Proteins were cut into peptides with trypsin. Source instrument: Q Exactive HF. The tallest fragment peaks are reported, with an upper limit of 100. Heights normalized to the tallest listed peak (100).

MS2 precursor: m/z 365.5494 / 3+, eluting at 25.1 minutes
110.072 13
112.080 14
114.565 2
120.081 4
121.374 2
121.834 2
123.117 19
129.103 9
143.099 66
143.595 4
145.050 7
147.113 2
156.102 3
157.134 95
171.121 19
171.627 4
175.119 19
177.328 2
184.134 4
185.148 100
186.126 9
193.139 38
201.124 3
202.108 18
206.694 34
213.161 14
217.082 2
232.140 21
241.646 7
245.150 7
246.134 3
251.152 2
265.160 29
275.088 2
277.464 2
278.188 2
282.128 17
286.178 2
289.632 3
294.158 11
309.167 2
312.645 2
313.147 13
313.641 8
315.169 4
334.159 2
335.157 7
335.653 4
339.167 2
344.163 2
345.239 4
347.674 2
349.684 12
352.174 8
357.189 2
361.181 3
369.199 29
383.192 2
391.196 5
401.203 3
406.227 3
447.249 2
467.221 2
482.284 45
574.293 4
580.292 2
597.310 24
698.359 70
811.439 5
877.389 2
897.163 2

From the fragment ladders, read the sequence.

Given a precursor m/z of 365.5494 and a charge of 3+, the neutral mass equals 1093.626 Da.

Stepping through the y ions from the C-terminus, beginning from water plus a proton (19.018):
y1 175.119: +156.101 = R
y2 232.140: +57.021 = G
y3 369.199: +137.059 = H
y4 482.284: +113.085 = L/I
y5 597.310: +115.026 = D
y6 698.359: +101.049 = T
y7 811.439: +113.080 = L/I
Between the last y ion and the whole peptide (MH+): 283.19 = an unresolved gap

Result: <283.19>LTDLHGR, incomplete where a mass is shown. Mass does not tell L from I, so L stands for either.

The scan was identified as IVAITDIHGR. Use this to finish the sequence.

Gap 283.19 -> IVA (283.190)
Calculated mass 1093.624 Da; observed 1093.626 Da.

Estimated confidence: 0.99
Fragment matches: 110.072 -> immonium H, 175.119 -> y(1), 213.161 -> b(2), 232.140 -> y(2), 241.646 -> y(4)++, 286.178 -> int(AIT), 349.684 -> y(6)++, 352.174 -> y(3)-NH3, 369.199 -> y(3), 401.203 -> int(AITD), 406.227 -> y(7)++, 482.284 -> y(4), 580.292 -> y(5)-NH3, 597.310 -> y(5), 698.359 -> y(6), 811.439 -> y(7)